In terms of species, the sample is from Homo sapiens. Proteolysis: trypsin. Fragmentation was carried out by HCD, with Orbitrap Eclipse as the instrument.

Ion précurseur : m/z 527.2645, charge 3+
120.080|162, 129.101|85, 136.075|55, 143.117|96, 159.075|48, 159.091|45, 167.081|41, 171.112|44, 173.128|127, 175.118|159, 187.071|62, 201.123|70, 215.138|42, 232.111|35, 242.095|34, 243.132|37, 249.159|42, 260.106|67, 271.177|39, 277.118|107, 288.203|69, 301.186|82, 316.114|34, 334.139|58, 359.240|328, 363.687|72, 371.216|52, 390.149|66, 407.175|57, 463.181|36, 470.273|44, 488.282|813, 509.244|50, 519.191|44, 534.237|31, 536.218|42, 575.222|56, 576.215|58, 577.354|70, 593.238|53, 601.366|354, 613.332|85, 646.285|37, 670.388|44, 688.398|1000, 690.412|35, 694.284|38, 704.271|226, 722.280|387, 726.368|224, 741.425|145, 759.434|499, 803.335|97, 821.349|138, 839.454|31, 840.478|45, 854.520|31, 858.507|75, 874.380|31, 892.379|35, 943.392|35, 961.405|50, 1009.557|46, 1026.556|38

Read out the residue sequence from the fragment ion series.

Precursor (3+) at m/z 527.2645: neutral mass 1578.772 Da.

y-ion series, C-terminus onward, starting at 19.018 (water plus a proton):
y1 175.118: +156.100 = R
y2 288.203: +113.085 = L/I
y3 359.240: +71.037 = A
y4 488.282: +129.042 = E
y5 601.366: +113.084 = L/I
y6 688.398: +87.032 = S
y7 759.434: +71.036 = A
y8 858.507: +99.073 = V
Remaining mass between the last y ion and MH+: 721.27 = a stretch of undetermined residues

b fragments, read from the N-terminus, starting with one proton (1.007):
b2 260.106: +259.099 = a gap that could be C(+57.02) + V, or M + Q
b3 407.175: +147.069 = F
b4 536.218: +129.043 = E
b5 593.238: +57.020 = G
b6 722.280: +129.042 = E
b7 821.349: +99.069 = V
b8 892.379: +71.030 = A

These steps get as far as (259.099 Da)FEGEVASLEALR, leaving the gaps open. Mass does not tell L from I, so L stands for either.

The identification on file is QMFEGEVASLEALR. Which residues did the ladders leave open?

Gap 259.099 -> QM (259.099)
Total: 1578.771 Da calculated, 1578.772 Da from the precursor.

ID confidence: near certain
Ion assignments: immonium F at 120.08, internal-VA-CO at 143.12, internal-AS at 159.08, internal-VA at 171.11, internal-SL-CO at 173.13, y1 at 175.12, internal-EG at 187.07, internal-SL at 201.12, internal-LE-CO at 215.14, a2 at 232.11, b2-H2O at 242.10, internal-LE at 243.13, b2 at 260.11, y2-NH3 at 271.18, internal-FE at 277.12, y2 at 288.20, y5 2+ at 301.19, internal-EGE at 316.11, internal-FEG at 334.14, y3 at 359.24, y7-H2O 2+ at 371.22, b3-NH3 at 390.15, b3 at 407.18, internal-FEGE at 463.18, y4-H2O at 470.27, y4 at 488.28, b4-NH3 at 519.19, b4 at 536.22, b5-H2O at 575.22, b5-NH3 at 576.22, b5 at 593.24, y5 at 601.37, y6-H2O at 670.39, y6 at 688.40, a6 at 694.28, b6-H2O at 704.27, b6 at 722.28, y13 2+ at 726.37, y7-H2O at 741.43, y7 at 759.43, b7-H2O at 803.34, b7 at 821.35, y8 at 858.51, b8-H2O at 874.38, b8 at 892.38, b9-H2O at 961.41, y10-H2O at 1026.56